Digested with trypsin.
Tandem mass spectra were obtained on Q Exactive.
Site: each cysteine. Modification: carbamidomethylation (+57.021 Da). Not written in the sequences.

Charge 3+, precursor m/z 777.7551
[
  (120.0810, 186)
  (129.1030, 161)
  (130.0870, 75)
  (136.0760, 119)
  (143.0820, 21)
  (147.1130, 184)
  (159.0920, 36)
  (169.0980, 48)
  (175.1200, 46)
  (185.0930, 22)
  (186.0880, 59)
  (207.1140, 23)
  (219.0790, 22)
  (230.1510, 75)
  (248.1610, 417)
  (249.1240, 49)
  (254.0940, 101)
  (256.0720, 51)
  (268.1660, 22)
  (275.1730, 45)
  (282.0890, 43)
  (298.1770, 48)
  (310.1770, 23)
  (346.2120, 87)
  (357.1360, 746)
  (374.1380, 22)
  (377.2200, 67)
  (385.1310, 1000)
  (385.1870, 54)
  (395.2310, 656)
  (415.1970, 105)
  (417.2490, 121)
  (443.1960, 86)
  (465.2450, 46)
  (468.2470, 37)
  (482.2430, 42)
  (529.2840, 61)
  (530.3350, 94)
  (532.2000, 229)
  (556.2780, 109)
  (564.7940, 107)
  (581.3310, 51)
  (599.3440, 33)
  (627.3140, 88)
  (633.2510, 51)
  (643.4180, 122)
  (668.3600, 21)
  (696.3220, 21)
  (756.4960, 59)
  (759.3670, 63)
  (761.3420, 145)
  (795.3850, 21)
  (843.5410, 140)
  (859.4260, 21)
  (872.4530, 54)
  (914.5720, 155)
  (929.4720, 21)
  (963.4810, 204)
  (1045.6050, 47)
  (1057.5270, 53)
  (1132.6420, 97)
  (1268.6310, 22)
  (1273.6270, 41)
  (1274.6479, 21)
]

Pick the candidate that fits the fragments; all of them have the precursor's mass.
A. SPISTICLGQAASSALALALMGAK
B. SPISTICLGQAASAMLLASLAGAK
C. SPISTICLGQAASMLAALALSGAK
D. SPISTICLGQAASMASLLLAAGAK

Option D.

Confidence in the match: 99%
Fragment assignments:
- 147.1130: y1
- 275.1730: y3
- 346.2120: y4
- 417.2490: y5
- 530.3350: y6
- 643.4180: y7
- 756.4960: y8
- 843.5410: y9
- 914.5720: y10
- 1045.6050: y11
- 1132.6420: y12
- 185.0930: b2
- 298.1770: b3
- 599.3440: b6
- 759.3670: b7
- 872.4530: b8
- 929.4720: b9
- 1057.5270: b10
- 129.1030: y1-18
- 130.0870: y1-17
- 468.2470: b5-18
- 581.3310: b6-18
- 1268.6310: b13-18